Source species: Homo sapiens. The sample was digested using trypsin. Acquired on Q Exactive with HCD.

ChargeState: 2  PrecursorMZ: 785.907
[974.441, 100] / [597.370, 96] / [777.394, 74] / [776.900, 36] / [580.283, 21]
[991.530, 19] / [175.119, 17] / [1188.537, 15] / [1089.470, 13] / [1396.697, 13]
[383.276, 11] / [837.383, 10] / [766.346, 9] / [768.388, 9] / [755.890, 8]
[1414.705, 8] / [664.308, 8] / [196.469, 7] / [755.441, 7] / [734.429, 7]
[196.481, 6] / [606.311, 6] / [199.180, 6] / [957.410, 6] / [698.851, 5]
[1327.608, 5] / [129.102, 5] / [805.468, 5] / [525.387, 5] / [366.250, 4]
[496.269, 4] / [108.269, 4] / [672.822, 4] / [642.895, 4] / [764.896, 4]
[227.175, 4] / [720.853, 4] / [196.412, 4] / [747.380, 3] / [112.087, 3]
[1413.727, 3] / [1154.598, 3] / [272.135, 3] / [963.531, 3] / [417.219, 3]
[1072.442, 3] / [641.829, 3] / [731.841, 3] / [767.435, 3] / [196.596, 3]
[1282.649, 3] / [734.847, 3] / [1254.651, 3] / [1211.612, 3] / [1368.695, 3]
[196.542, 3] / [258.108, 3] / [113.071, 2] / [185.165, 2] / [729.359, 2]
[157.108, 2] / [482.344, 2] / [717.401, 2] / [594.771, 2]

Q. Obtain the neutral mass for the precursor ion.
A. 1569.799 Da, calculated as (m/z − 1.00728) × 2.

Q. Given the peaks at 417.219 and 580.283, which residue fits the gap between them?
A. That is a gap of 163.064, so it matches tyrosine (Y) (residue mass 163.063).

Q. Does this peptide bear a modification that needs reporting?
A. No modifications to list.

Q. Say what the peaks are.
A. 175.12 y1, 417.22 y4, 580.28 y5, 766.35 y7, 837.38 y8, 974.44 y9, 1089.47 y10, 1188.54 y11, 594.77 y11^2, 672.82 y12^2, 729.36 y13^2, 227.18 b2, 383.28 b3, 482.34 b4, 597.37 b5, 734.43 b6, 805.47 b7, 991.53 b9, 496.27 b9^2, 1154.60 b10, 1211.61 b11, 606.31 b11^2, 1282.65 b12, 641.83 b12^2, 1396.70 b13, 698.85 b13^2, 157.11 y1-18, 272.14 y2-17, 957.41 y9-17, 1072.44 y10-17, 1327.61 y12-17, 664.31 y12-17^2, 720.85 y13-17^2, 366.25 b3-17, 717.40 b6-17, 199.18 a2, 963.53 a9, 1254.65 a12, 1368.70 a13, 776.90 parent-18^2, 777.39 parent-17^2, 258.11 internal AGE, 112.09 imm(R-17)

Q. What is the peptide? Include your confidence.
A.
1) IIRVDHAGEYGANR (confidence 99%)